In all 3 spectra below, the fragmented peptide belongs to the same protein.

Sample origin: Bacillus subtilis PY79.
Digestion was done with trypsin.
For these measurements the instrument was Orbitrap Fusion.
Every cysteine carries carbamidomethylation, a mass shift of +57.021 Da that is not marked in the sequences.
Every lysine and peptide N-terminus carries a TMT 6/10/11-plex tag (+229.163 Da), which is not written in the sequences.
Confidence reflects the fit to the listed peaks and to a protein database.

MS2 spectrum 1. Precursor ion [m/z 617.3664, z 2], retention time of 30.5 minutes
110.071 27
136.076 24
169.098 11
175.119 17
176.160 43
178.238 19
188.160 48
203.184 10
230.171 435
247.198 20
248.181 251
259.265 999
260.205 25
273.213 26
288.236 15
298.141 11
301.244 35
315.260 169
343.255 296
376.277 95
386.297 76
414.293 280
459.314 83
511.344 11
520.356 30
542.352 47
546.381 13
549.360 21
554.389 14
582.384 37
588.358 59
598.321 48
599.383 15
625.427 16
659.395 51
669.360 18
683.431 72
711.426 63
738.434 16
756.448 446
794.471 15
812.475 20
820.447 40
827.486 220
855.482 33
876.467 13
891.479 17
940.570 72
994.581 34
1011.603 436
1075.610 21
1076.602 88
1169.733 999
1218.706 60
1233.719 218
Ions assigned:
376.277,y_1 +K
820.447,y_5
891.479,y_6 +A
343.255,b_1 +L
414.293,b_2 +A
511.344,b_3 +P
582.384,b_4 +A
711.426,b_5 +E
459.314,y_2-CH4SO
588.358,y_3-CH4SO
659.395,y_4-CH4SO
756.448,y_5-CH4SO
827.486,y_6-CH4SO
315.260,a_1
386.297,a_2
554.389,a_4
683.431,a_5
230.171,cleaved tag
Hits:
- LAPAEM(ox)K | 99%

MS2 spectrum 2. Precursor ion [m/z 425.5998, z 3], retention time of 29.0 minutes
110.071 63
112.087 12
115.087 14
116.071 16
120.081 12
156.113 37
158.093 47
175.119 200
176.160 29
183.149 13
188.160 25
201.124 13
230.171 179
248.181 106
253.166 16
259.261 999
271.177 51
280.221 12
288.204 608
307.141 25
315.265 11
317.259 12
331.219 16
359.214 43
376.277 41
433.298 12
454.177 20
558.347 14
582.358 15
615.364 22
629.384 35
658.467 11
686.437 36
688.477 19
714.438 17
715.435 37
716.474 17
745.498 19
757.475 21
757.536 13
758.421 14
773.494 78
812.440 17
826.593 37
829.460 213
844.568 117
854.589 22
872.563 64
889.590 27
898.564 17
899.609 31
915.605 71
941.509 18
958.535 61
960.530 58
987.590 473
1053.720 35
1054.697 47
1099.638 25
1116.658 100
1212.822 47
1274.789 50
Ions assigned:
175.119,y_1 +R
288.204,y_2 +I
359.214,b_1 +E
716.474,b_2 +K
773.494,b_3 +G
872.563,b_4 +V
987.590,b_5 +D
158.093,y_1-NH3
271.177,y_2-NH3
898.564,y_6-H2O
331.219,a_1
688.477,a_2
745.498,a_3
844.568,a_4
1274.789,precursor
629.384,int. KGVD
112.087,imm. R-NH3
230.171,cleaved tag
Hits:
- EKGVDIR | 98%

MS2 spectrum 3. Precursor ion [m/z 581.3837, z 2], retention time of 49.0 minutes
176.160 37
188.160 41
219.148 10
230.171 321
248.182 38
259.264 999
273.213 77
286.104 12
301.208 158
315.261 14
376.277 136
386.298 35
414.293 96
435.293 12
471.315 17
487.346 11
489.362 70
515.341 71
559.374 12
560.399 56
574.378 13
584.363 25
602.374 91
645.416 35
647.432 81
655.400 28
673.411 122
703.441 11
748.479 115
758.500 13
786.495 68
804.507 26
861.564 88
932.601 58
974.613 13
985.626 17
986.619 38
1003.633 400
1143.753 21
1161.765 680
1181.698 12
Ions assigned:
376.277,y_1 +K
489.362,y_2 +L
560.399,y_3 +A
647.432,y_4 +S
748.479,y_5 +T
861.564,y_6 +L
301.208,b_1 +A
414.293,b_2 +L
515.341,b_3 +T
602.374,b_4 +S
673.411,b_5 +A
786.495,b_6 +L
584.363,b_4-H2O
655.400,b_5-H2O
273.213,a_1
386.298,a_2
487.346,a_3
574.378,a_4
645.416,a_5
758.500,a_6
1161.765,precursor
230.171,cleaved tag
Hits:
- ALTSALK | 99%

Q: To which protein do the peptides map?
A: Dihydrolipoyllysine-residue acetyltransferase component of pyruvate dehydrogenase complex (pdhC, P21883).

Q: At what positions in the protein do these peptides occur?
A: EKGVDIR (152-158), ALTSALK (276-282), LAPAEMK (348-354).

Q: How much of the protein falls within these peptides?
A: A total of 21 of 442 residues (5%).